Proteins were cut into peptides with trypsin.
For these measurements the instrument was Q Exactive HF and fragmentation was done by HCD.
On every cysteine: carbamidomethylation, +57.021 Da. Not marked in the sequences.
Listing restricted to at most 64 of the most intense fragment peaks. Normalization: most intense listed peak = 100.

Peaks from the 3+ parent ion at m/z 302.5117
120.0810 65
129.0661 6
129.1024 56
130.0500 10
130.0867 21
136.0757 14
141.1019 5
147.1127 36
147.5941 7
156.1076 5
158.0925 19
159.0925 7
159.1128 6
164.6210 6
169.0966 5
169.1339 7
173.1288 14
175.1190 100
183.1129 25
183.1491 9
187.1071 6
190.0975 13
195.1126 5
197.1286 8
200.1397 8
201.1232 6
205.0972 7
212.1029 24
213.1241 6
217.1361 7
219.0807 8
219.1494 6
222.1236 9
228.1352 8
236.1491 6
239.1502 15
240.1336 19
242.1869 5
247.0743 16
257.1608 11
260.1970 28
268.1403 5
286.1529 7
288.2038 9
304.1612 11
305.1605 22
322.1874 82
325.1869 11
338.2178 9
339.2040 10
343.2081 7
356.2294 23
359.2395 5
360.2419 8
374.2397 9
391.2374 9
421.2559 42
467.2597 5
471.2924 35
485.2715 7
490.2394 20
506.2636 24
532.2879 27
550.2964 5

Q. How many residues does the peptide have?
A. Length: 7 residues.

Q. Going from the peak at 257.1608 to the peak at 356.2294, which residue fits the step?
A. The gap equals 99.0686 and corresponds to valine (V), which has a residue mass of 99.0684.

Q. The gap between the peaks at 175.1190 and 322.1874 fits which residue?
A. With a residue mass of 147.0684, phenylalanine (F) matches the gap of 147.0684.

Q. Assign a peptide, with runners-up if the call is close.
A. KQVEVFR (near certain)

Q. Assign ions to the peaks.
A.
175.12: y1
322.19: y2
421.26: y3
550.30: y4
325.19: y5(2+)
257.16: b2
356.23: b3
485.27: b4
158.09: y1-NH3
305.16: y2-NH3
532.29: y4-H2O
239.15: b2-H2O
240.13: b2-NH3
120.08: b2-H2O(2+)
338.22: b3-H2O
339.20: b3-NH3
467.26: b4-H2O
200.14: int(QV-CO)
228.14: int(QV)

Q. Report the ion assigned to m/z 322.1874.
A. The peak at m/z 322.1874 is y2: the last 2 residues (FR), charge 1+.

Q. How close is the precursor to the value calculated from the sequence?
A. The expected m/z is 302.5116, making the error +0.2 ppm.

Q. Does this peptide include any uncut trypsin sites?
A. 1, C-terminal to K1.

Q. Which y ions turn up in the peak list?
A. y1, y2, y3, y4 and y5.